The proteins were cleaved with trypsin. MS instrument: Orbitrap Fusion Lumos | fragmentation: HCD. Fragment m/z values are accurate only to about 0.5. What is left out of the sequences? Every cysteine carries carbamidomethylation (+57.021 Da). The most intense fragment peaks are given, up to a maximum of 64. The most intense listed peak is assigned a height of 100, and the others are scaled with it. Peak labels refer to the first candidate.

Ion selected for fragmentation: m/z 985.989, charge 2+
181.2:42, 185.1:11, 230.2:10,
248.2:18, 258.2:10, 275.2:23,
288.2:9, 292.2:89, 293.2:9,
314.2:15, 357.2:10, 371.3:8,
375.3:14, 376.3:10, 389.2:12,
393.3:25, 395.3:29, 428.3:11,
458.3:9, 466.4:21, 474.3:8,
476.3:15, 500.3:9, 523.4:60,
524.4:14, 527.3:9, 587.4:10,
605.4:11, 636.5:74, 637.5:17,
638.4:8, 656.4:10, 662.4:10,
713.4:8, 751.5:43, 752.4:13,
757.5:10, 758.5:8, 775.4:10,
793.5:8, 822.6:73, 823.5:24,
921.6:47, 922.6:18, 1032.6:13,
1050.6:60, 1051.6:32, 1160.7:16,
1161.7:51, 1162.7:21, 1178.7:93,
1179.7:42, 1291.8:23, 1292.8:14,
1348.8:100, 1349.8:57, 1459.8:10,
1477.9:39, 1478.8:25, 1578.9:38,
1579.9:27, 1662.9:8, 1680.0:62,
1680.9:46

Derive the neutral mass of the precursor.
1969.963 Da, i.e. (m/z − 1.00728) × 2.

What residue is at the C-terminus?
Residue: lysine (K).

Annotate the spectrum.
248.2: y2 +TK | 395.3: y3 +F | 466.4: y4 +A | 523.4: y5 +G | 636.5: y6 +L | 751.5: y7 +D | 822.6: y8 +A | 921.6: y9 +V | 1050.6: y10 +E | 1178.7: y11 +Q | 1291.8: y12 +I | 1348.8: y13 +G | 1477.9: y14 +E | 1578.9: y15 +T | 1680.0: y16 +T | 292.2: b2 +YQ | 393.3: b3 +T | 793.5: b7 | 230.2: y2-H2O | 1160.7: y11-H2O | 1161.7: y11-NH3 | 1459.8: y14-H2O | 1662.9: y16-NH3 | 275.2: b2-NH3 | 375.3: b3-H2O | 476.3: b4-H2O | 605.4: b5-H2O | 662.4: b6-H2O | 775.4: b7-H2O | 1032.6: y10-H2O or b9-H2O | 524.4: y5 M+1 | 637.5: y6 M+1 | 752.4: y7 M+1 | 823.5: y8 M+1 | 922.6: y9 M+1 | 1051.6: y10 M+1 | 1162.7: y11-NH3 M+1 | 1179.7: y11 M+1 | 1292.8: y12 M+1 | 1349.8: y13 M+1 | 1478.8: y14 M+1 | 1579.9: y15 M+1 | 1680.9: y16 M+1

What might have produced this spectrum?
YQTTEGIQEVADLGAFTK
Match confidence: 99%
Alternative assignments: none